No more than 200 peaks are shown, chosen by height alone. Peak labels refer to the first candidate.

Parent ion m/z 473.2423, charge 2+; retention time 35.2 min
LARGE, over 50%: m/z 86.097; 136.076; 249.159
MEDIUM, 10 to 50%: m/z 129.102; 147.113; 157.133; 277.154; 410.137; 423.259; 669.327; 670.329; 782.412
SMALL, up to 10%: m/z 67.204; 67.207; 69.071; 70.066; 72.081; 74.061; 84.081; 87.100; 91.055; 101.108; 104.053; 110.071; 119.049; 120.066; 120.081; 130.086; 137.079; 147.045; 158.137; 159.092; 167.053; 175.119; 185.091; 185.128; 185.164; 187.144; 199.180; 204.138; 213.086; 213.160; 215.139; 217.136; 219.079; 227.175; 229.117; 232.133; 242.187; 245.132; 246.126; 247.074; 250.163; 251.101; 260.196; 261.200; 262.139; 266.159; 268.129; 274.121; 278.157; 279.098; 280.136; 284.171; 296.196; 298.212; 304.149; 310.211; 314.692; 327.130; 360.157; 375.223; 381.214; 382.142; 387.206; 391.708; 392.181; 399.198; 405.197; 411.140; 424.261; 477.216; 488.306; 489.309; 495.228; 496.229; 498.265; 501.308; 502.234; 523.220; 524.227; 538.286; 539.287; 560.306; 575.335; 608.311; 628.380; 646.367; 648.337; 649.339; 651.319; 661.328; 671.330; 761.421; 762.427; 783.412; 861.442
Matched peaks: 84.081 [Imm-K-17], 86.097 [Imm-L/I], 87.100 [Imm-L/I 13C], 101.108 [Imm-K], 104.053 [Imm-M], 129.102 [y1-18], 130.086 [y1-17], 136.076 [Imm-Y], 137.079 [Imm-Y 13C], 147.113 [y1], 217.136 [internal-IM-28], 219.079 [internal-MD-28], 242.187 [y2-18], 245.132 [internal-IM], 247.074 [internal-MD], 249.159 [a2], 250.163 [a2 13C], 251.101 [internal-DY-28], 260.196 [y2], 261.200 [y2 13C], 277.154 [b2], 278.157 [b2 13C], 279.098 [internal-DY], 360.157 [internal-IMD], 391.708 [y6^2], 392.181 [internal-DYL], 410.137 [internal-MDY], 411.140 [internal-MDY 13C], 423.259 [y3], 424.261 [y3 13C], 495.228 [a4], 496.229 [a4 13C], 523.220 [b4], 524.227 [b4 13C], 538.286 [y4], 539.287 [y4 13C], 651.319 [y5-18], 669.327 [y5], 670.329 [y5 13C], 671.330 [y5 13C2], 782.412 [y6], 783.412 [y6 13C]
Candidates:
  YIMDYLK: confident, 99%
Mods: none; Cleavages seen: 6 of 6; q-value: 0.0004; Protein match: Uncharacterized protein (NEZAVI_LOCUS13872, A0A9P0MW20); Observed mass: 944.470 Da
Probable co-eluting peptide: LVIKPDNTFSIYVDHK (4+, m/z 473.01): 213.160 [b2], 284.171 [y2], 399.198 [y3], 498.265 [y4], 661.328 [y5], 861.442 [y7]

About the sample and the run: Taxon: Nezara viridula. Sample conditions: material: salivary glands; sex and stage: mature female; extract: soluble protein extract, trypsin digest. Protease for the digest: trypsin. The experiment used Q Exactive Plus as its mass spectrometer.